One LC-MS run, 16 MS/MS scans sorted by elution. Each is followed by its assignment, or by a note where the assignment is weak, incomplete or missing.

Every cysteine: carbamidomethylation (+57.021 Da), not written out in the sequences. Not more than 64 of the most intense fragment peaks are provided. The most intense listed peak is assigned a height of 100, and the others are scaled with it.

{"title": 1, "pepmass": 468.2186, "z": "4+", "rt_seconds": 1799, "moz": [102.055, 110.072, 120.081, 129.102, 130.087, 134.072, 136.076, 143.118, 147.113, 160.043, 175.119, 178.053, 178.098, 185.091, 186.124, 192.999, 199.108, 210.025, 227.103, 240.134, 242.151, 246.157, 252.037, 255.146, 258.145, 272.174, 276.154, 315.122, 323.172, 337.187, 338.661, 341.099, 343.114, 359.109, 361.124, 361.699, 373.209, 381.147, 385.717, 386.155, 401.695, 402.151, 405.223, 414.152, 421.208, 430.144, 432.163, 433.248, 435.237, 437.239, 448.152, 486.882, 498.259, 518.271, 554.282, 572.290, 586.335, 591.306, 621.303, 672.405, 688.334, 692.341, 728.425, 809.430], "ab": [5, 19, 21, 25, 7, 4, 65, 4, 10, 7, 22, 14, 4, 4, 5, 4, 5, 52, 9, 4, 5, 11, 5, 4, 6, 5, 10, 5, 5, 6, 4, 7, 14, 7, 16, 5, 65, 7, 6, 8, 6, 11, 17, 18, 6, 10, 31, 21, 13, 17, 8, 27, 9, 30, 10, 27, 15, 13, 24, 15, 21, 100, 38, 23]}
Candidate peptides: unassigned

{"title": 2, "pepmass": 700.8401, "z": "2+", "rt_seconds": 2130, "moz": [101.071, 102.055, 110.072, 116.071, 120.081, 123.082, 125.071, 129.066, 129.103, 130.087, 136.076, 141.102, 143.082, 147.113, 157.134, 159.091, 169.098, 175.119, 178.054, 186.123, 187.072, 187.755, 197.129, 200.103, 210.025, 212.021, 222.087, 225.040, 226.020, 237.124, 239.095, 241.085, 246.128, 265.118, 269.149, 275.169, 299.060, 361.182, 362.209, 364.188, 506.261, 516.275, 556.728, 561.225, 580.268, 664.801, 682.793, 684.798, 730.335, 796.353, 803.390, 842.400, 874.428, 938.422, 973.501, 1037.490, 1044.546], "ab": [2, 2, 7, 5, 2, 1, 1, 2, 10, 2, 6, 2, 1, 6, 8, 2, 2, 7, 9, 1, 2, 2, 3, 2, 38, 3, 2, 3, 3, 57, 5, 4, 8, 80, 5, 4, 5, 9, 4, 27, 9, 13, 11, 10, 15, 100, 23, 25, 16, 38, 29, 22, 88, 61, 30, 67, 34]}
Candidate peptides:
1) TYVVAATDAM[+15.9949]SGAK - 0.99
Theoretical neutral mass: 1399.6653 Da
Share of listed intensity explained: 58%
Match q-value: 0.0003
Taxon: Chlamydomonas reinhardtii
Peaks accounted for: 147.11 = y1+ | 275.17 = y3+ | 362.21 = y4+ | 580.27 = y6+ | 796.35 = y8+ | 938.42 = y10+ | 1037.49 = y11+ | 265.12 = b2+ | 364.19 = b3+ | 129.10 = y1-H2O+ | 130.09 = y1-NH3+ | 973.50 = y11-CH4SO+ | 516.28 = b5-H2O+ | 803.39 = b8-H2O+ | 874.43 = b9-H2O+ | 237.12 = a2+ | 101.07 = int GA-CO | 129.07 = int GA | 143.08 = int AA | 187.07 = int DA | 136.08 = Imm-Y

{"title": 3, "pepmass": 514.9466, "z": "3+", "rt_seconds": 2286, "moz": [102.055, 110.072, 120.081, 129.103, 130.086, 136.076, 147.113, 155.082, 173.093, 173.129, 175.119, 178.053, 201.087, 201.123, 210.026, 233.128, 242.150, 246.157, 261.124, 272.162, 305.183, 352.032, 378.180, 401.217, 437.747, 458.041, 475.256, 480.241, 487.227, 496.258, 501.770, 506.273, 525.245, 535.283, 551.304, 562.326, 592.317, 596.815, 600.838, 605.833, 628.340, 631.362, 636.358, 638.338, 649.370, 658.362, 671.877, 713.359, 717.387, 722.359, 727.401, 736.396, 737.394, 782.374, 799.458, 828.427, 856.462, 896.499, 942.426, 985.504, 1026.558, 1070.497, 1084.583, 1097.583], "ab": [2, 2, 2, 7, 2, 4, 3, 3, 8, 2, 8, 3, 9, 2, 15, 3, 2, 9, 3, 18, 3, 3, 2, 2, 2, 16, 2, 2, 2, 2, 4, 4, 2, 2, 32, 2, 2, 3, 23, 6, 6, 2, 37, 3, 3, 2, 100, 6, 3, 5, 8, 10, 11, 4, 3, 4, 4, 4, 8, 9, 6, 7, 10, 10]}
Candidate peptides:
1) AEAAVVERQTLEAR - 0.99
Theoretical neutral mass: 1541.8162 Da
Share of listed intensity explained: 55%
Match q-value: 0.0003
Taxon: Chlamydomonas reinhardtii
Peaks accounted for: 175.12 = y1+ | 246.16 = y2+ | 717.39 = y6+ | 501.77 = y8++ | 551.30 = y9++ | 600.84 = y10++ | 636.36 = y11++ | 671.88 = y12++ | 736.40 = y13++ | 201.09 = b2+ | 856.46 = y7-NH3+ | 985.50 = y8-NH3+ | 1084.58 = y9-NH3+ | 173.09 = a2+ | 242.15 = int AAV | 102.06 = Imm-E

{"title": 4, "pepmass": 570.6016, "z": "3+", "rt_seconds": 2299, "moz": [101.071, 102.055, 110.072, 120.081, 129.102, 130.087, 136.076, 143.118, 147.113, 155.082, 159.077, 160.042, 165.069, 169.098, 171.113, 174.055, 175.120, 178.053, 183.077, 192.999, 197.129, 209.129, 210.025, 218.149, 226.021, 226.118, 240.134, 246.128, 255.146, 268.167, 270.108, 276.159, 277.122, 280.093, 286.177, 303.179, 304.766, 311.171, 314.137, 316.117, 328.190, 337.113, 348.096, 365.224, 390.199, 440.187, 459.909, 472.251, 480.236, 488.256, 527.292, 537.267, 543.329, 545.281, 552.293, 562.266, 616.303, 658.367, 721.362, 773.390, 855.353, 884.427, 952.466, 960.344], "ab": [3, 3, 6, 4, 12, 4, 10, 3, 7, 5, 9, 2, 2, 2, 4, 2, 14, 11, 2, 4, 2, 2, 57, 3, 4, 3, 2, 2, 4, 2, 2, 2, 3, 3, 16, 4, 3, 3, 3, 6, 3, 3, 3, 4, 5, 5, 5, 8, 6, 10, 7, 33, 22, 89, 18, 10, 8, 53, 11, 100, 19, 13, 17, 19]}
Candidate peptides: unidentified

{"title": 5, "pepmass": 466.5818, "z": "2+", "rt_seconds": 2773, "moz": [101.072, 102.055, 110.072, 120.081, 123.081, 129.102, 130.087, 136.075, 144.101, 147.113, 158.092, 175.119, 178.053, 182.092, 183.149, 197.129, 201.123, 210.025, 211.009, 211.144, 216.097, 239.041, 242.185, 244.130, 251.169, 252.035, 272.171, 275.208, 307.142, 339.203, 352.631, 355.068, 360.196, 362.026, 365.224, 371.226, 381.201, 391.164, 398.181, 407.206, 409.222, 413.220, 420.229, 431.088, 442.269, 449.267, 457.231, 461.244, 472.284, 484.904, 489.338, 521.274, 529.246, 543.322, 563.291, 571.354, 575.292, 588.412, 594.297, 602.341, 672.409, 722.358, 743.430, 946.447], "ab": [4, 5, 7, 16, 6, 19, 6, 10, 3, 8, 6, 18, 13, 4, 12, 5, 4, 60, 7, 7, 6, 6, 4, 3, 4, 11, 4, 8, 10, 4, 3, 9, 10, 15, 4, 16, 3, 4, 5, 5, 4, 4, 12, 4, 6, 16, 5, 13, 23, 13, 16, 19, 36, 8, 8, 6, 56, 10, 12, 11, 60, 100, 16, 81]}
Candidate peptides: unknown
A peptide near this m/z would explain some peaks: LPLQSHFNTGAGR (3+, m/z 466.58): 175.12 = y1+ | 211.14 = b2+ | 360.20 = y4+ | 461.24 = y5+ | 575.29 = y6+ | 722.36 = y7+ | 946.45 = y9+

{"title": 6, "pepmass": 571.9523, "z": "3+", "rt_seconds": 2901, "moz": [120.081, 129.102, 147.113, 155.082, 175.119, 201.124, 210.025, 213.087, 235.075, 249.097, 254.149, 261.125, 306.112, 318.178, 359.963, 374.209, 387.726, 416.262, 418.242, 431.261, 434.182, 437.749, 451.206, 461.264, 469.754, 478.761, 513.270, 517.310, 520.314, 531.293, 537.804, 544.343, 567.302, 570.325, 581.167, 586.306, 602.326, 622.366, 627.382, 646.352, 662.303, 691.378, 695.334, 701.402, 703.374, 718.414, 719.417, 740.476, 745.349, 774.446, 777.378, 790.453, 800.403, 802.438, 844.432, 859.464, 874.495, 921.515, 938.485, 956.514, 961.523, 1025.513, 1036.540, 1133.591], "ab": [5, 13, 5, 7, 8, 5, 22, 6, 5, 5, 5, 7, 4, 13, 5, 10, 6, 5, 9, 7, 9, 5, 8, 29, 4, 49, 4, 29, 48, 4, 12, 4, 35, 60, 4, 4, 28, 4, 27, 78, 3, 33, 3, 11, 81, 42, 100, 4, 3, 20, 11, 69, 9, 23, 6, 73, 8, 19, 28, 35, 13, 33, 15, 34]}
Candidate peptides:
1) QHANPNM[+15.9949]TIM[+15.9949]LIGNK - 0.90
Theoretical neutral mass: 1712.8338 Da
Share of listed intensity explained: 10%
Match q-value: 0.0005
Peaks accounted for: 147.11 = y1+ | 318.18 = y3+ | 431.26 = y4+ | 544.34 = y5+ | 691.38 = y6+ | 451.21 = b4+ | 662.30 = b6+ | 129.10 = y1-H2O+ | 627.38 = y6-CH4SO+ | 249.10 = b2-NH3+ | 434.18 = b4-NH3+

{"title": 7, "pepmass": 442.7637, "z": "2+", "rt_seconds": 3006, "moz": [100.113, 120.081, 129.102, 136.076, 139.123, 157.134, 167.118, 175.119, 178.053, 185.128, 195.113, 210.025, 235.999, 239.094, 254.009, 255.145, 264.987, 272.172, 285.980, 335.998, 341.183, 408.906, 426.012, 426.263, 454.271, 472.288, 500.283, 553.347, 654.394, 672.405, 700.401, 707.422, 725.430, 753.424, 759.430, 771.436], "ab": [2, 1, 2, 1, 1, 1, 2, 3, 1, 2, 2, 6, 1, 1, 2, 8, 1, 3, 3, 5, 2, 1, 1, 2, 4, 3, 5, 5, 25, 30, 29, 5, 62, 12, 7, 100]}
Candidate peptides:
1) LADLPLSR - 0.45
Peaks accounted for: 175.12 = y1+ | 472.29 = y4+ | 700.40 = y6+ | 771.44 = y7+ | 185.13 = b2+ | 753.42 = y7-H2O+ | 167.12 = b2-H2O+ | 157.13 = a2+

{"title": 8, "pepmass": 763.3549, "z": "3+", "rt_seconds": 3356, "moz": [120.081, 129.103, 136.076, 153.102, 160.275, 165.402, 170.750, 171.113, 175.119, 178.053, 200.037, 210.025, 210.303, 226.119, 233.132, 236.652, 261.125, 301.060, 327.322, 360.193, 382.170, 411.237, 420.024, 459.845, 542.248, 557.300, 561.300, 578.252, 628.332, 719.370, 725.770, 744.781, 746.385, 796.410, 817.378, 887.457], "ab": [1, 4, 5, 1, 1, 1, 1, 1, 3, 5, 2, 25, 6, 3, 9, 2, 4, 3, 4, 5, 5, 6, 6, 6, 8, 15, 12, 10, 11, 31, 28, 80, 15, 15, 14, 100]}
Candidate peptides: not identified

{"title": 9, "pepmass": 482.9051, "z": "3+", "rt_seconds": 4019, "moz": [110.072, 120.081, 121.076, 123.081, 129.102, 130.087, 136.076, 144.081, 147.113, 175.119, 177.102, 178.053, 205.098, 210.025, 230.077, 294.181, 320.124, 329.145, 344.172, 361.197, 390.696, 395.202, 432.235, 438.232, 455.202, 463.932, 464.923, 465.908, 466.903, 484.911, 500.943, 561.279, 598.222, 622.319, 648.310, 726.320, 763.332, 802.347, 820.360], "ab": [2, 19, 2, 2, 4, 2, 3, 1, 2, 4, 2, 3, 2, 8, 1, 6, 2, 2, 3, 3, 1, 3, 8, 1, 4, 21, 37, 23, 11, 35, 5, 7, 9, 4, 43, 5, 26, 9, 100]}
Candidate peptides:
1) [-17.0265]-QSFHDKVNDVFK - 0.90
Theoretical neutral mass: 1445.6939 Da
Share of listed intensity explained: 13%
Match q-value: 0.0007
Taxon: Chlamydomonas reinhardtii
Peaks accounted for: 147.11 = y1+ | 294.18 = y2+ | 622.32 = y5+ | 361.20 = y6++ | 598.22 = b5+ | 726.32 = b6+ | 129.10 = y1-H2O+ | 130.09 = y1-NH3+ | 110.07 = Imm-H | 120.08 = Imm-F

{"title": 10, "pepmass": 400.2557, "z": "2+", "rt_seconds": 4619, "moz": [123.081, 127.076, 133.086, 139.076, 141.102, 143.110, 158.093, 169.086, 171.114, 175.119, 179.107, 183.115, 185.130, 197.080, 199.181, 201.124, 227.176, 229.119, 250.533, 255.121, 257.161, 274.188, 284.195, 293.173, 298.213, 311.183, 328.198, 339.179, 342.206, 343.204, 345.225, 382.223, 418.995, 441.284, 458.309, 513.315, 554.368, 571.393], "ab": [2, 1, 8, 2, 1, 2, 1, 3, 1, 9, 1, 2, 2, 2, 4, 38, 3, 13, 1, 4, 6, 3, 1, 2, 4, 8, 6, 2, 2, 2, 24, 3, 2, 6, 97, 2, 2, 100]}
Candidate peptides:
1) DLILAVR - 0.90
Theoretical neutral mass: 798.4963 Da
Share of listed intensity explained: 87%
Peaks accounted for: 175.12 = y1+ | 274.19 = y2+ | 345.23 = y3+ | 458.31 = y4+ | 571.39 = y5+ | 229.12 = b2+ | 342.21 = b3+ | 158.09 = y1-NH3+ | 257.16 = y2-NH3+ | 328.20 = y3-NH3+ | 441.28 = y4-NH3+ | 554.37 = y5-NH3+ | 201.12 = a2+ | 171.11 = int AV | 185.13 = int LA | 199.18 = int LI-CO | 227.18 = int LI | 284.20 = int LAV | 298.21 = int ILA

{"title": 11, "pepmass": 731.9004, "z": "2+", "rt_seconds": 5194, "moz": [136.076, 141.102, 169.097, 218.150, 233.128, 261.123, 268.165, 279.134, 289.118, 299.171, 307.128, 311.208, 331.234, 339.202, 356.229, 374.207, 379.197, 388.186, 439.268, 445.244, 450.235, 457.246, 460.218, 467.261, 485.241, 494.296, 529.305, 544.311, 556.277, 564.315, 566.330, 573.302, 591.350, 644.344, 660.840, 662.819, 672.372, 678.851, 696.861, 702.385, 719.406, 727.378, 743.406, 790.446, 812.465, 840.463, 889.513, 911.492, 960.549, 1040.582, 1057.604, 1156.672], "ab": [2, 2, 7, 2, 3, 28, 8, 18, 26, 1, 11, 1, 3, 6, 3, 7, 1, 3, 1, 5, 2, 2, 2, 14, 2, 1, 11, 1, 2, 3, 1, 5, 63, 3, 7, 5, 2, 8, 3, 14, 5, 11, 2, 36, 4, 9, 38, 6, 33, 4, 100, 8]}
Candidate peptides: unidentified

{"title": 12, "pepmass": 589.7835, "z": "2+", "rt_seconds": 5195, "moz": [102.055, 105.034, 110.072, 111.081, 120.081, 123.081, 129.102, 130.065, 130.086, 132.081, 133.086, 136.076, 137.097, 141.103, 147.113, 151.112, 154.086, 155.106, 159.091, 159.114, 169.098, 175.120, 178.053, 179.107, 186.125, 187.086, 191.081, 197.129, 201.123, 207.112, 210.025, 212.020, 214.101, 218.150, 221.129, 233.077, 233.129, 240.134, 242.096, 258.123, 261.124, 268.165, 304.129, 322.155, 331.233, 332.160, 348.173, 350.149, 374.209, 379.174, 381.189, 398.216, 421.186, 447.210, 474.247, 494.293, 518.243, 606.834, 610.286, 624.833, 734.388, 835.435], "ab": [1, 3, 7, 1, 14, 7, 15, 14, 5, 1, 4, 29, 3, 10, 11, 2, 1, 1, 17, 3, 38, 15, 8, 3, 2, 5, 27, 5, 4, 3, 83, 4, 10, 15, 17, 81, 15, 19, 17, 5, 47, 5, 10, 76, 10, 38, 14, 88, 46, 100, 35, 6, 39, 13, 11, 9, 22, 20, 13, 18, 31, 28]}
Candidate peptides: no reliable match

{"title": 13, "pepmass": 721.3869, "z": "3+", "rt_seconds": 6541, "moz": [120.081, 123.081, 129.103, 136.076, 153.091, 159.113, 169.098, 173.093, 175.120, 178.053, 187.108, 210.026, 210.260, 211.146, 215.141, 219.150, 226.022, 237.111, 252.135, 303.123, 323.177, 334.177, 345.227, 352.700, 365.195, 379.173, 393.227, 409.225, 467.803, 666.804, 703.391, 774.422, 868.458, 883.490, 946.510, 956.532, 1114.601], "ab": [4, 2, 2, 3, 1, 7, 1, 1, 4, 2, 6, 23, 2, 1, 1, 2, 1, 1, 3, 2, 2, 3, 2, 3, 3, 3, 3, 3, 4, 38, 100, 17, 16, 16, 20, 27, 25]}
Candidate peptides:
1) SVFVALRGM[+15.9949]APATAAPFNGLR - 0.90
Theoretical neutral mass: 2161.1466 Da
Share of listed intensity explained: 53%
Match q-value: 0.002
Taxon: Chlamydomonas reinhardtii
Peaks accounted for: 175.12 = y1+ | 345.23 = y3+ | 703.39 = y6+ | 774.42 = y7+ | 946.51 = y9+ | 1114.60 = y11+ | 187.11 = b2+ | 334.18 = b3+ | 169.10 = b2-H2O+ | 159.11 = a2+ | 173.09 = int AT | 120.08 = Imm-F

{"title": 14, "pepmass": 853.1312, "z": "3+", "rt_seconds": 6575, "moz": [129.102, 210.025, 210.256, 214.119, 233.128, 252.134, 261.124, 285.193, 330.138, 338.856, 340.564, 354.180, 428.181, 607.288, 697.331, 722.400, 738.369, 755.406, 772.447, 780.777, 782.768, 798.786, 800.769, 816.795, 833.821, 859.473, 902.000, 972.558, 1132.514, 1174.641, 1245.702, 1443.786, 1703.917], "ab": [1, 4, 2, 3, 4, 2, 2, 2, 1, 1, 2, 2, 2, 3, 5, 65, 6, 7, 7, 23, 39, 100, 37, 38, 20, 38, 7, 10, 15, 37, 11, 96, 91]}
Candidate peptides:
1) VGGVGGTNLVPYPTATTISPRPFGAK - 0.90
Theoretical neutral mass: 2556.3700 Da
Share of listed intensity explained: 57%
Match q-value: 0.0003
Peaks accounted for: 772.45 = y7+ | 859.47 = y8+ | 972.56 = y9+ | 1174.64 = y11+ | 1245.70 = y12+ | 1443.79 = y14+ | 722.40 = y14++ | 1703.92 = y16+ | 902.00 = y17++ | 214.12 = b3+ | 755.41 = b9+ | 738.37 = b9-NH3+ | 129.10 = a2+ | 233.13 = int PY-CO | 261.12 = int PY | 330.14 = int GGTN

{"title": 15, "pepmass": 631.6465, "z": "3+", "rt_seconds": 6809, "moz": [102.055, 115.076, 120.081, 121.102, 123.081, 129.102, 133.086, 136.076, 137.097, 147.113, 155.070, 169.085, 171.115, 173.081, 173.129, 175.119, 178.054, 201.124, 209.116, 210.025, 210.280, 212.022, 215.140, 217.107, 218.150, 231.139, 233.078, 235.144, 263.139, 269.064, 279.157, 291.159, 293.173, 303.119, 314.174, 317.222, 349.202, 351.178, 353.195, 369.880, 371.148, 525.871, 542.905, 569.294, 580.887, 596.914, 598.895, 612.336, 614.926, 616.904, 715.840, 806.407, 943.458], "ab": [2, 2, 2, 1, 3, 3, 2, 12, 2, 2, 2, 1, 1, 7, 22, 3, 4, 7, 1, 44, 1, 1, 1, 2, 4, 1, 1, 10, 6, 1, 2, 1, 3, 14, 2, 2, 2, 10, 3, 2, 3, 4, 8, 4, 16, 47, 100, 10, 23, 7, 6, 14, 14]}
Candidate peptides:
1) SIYVVDLCHSLCEVAK - 0.90
Theoretical neutral mass: 1891.9172 Da
Share of listed intensity explained: 20%
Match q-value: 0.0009
Taxon: Chlamydomonas reinhardtii
Peaks accounted for: 147.11 = y1+ | 218.15 = y2+ | 317.22 = y3+ | 806.41 = y7+ | 943.46 = y8+ | 715.84 = y12++ | 201.12 = b2+ | 129.10 = y1-H2O+ | 173.13 = a2+ | 102.06 = Imm-E | 136.08 = Imm-Y

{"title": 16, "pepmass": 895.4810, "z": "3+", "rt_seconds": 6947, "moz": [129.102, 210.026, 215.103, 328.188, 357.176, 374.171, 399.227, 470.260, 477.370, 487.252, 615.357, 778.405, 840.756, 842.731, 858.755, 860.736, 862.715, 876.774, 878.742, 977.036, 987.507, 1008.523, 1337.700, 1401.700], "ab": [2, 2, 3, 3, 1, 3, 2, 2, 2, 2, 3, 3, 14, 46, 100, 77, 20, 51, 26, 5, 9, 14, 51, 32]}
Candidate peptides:
1) DVLAAAKPEFLKPM[+15.9949]AVLEQEEIAR - 0.90
Theoretical neutral mass: 2683.4255 Da
Share of listed intensity explained: 24%
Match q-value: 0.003
Taxon: Chlamydomonas reinhardtii
Peaks accounted for: 987.51 = y8+ | 1401.70 = y12+ | 1008.52 = y17++ | 215.10 = b2+ | 328.19 = b3+ | 399.23 = b4+ | 470.26 = b5+ | 1337.70 = y12-CH4SO+

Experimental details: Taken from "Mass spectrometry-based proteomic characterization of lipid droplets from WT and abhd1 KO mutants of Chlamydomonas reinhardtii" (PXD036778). Species of origin: Chlamydomonas reinhardtii. Lipid droplets isolated by sucrose gradient flotation from French-press lysed N-starved cells, detergent and salt washed, trypsin digested, nanoLC-MS/MS on Q Exactive HF, label-free. Sample details: material: isolated lipid droplets; treatment: nitrogen starvation; genotype: wild type. For digestion, trypsin was used. Instrument of acquisition: Q Exactive HF.